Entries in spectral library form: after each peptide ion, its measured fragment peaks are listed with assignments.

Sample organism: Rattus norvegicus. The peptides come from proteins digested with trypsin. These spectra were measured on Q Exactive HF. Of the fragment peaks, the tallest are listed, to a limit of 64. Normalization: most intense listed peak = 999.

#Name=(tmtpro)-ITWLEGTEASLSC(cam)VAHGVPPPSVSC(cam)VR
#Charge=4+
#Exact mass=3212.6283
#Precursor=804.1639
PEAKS
2267.093 <30> "y22"
2216.135 <87> "b18"
2188.145 <46> "a18"
2117.066 <155> "b17"
2109.020 <27> "y20"
2060.045 <35> "b16"
1979.978 <70> "y19"
1960.960 <30>
1908.947 <89> "y18"
1708.824 <44> "y16"
1607.915 <877>
1451.793 <142>
1446.777 <81>
1374.725 <35> "b10-H2O"
1362.698 <46> "y13"
1305.702 <27> "b9"
1291.658 <80> "y12"
1216.654 <62> "b8-H2O"
1204.640 <38>
1154.599 <135> "y11"
1105.622 <41> "b7"
1097.578 <38> "y10"
1087.611 <59> "b7-H2O"
1004.572 <77> "b6"
998.508 <999> "y9"
982.479 <69>
947.552 <160> "b5"
942.545 <55>
941.542 <28>
911.442 <56>
901.456 <403> "y8"
884.428 <27> "y8-NH3"
824.405 <27>
818.510 <277> "b4"
812.370 <34>
786.505 <433>
776.520 <140>
760.489 <66>
711.325 <46>
707.351 <49> "y6"
706.428 <98>
705.445 <660>
689.453 <39>
687.437 <295>
677.433 <46> "a3"
666.379 <50>
661.420 <66>
612.256 <33>
604.399 <218>
521.250 <28> "y4"
519.346 <148> "b2"
505.331 <99>
501.336 <32> "b2-H2O"
418.298 <105> "b1"
404.283 <32>
392.246 <59>
305.214 <34> "intact tag"
270.108 <46>
252.098 <27>
243.134 <25> "int(LE)"
230.170 <27>
175.119 <31> "y1"
159.092 <72> "imm(W)"
110.071 <81> "imm(H)"
//
Estimated confidence: near certain, 99%

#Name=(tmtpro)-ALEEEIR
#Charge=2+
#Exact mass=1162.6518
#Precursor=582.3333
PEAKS
1163.658 <526> "p"
1035.532 <120>
1008.539 <999>
1003.522 <493>
991.515 <72>
990.513 <31>
989.506 <23>
988.506 <20>
985.496 <69>
934.496 <41>
931.486 <15>
916.472 <15>
913.461 <11>
876.463 <163> "b5"
859.452 <20>
848.468 <32> "a5"
788.415 <31> "y6"
747.421 <102> "b4"
720.341 <13>
719.424 <15> "a4"
675.330 <12> "y5"
618.378 <77> "b3"
546.288 <68> "y4"
501.219 <13> "int(LEEE)"
489.336 <42> "b2"
417.246 <52> "y3"
376.252 <49> "b1"
372.176 <13> "int(LEE)"
348.256 <15> "a1"
305.214 <16> "intact tag"
288.203 <232> "y2"
271.176 <33> "y2-NH3"
259.092 <15>
243.134 <13>
230.170 <24>
175.119 <163> "y1"
158.092 <33> "y1-NH3"
156.113 <11>
116.071 <16>
112.087 <13> "imm(R-NH3)"
110.071 <12>
//
Estimated confidence: near certain, 99%

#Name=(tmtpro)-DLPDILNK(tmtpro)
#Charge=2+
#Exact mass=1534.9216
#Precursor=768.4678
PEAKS
1379.807 <888>
1374.791 <483>
1361.784 <129>
1356.775 <48>
1306.766 <52>
1231.724 <44>
1116.696 <161> "y7"
1103.626 <54>
1086.602 <38>
1085.617 <97> "b7"
1003.611 <460> "y6"
971.572 <183> "b6"
961.573 <37>
906.560 <40> "y5"
858.489 <236> "b5"
848.493 <52>
843.473 <56>
830.494 <42> "a5"
791.531 <208> "y4"
759.954 <51> "p-NH3^2"
757.421 <86>
751.410 <999>
750.426 <187>
745.405 <489> "b4"
733.399 <42>
726.415 <49>
724.410 <205>
708.404 <274>
706.400 <67>
678.447 <219> "y3"
671.384 <71>
654.357 <70>
612.335 <176>
611.351 <134>
594.358 <39>
594.324 <170>
566.329 <85>
565.363 <258> "y2"
533.326 <315> "b2"
523.288 <146>
508.342 <34>
505.330 <82> "a2"
497.272 <35>
473.283 <35>
451.320 <240> "y1"
426.235 <40>
420.241 <609> "b1"
395.229 <131>
388.288 <77>
367.234 <61>
357.189 <36>
351.203 <40>
326.170 <47> "int(LPD)"
323.225 <35>
305.215 <140> "intact tag"
296.160 <83>
246.156 <40>
233.180 <60>
230.170 <153>
213.087 <40>
175.119 <133>
136.076 <45>
120.081 <70>
110.071 <45>
//
Estimated confidence: near certain, 99%

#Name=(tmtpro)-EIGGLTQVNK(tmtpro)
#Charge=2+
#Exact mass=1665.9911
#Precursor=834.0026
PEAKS
1665.998 <999>
1649.972 <39>
1621.974 <11>
1510.878 <544>
1505.861 <218>
1493.860 <95>
1488.840 <37>
1437.839 <32>
1434.826 <15>
1362.793 <25>
1331.855 <21>
1281.720 <10>
1234.693 <22>
1233.750 <55> "y9"
1232.785 <23>
1217.673 <20>
1216.686 <43> "b9"
1120.665 <103> "y8"
1119.702 <41>
1102.643 <109> "b8"
1074.650 <13> "a8"
1063.644 <31> "y7"
1006.623 <15> "y6"
1003.575 <117> "b7"
985.565 <21> "b7-H2O"
975.579 <16> "a7"
907.620 <11>
893.538 <70> "y5"
892.542 <21>
875.516 <68> "b6"
857.502 <17> "b6-H2O"
849.462 <24>
824.998 <30> "p-H2O^2"
792.489 <47> "y4"
774.468 <100> "b5"
746.474 <33> "a5"
676.432 <15>
664.432 <74> "y3"
661.384 <48> "b4"
604.365 <29> "b3"
565.363 <105> "y2"
564.403 <36>
548.376 <11>
547.340 <81> "b2"
519.346 <19> "a2"
451.320 <128> "y1"
434.257 <143> "b1"
406.263 <22> "a1"
404.283 <15>
388.288 <50>
323.225 <68>
305.215 <94> "intact tag"
233.180 <36>
232.177 <21>
230.170 <103>
230.113 <19>
204.087 <18>
186.076 <14>
175.119 <15>
173.149 <12>
138.055 <26>
136.076 <11>
120.081 <12>
110.071 <79>
//
Estimated confidence: near certain, 99%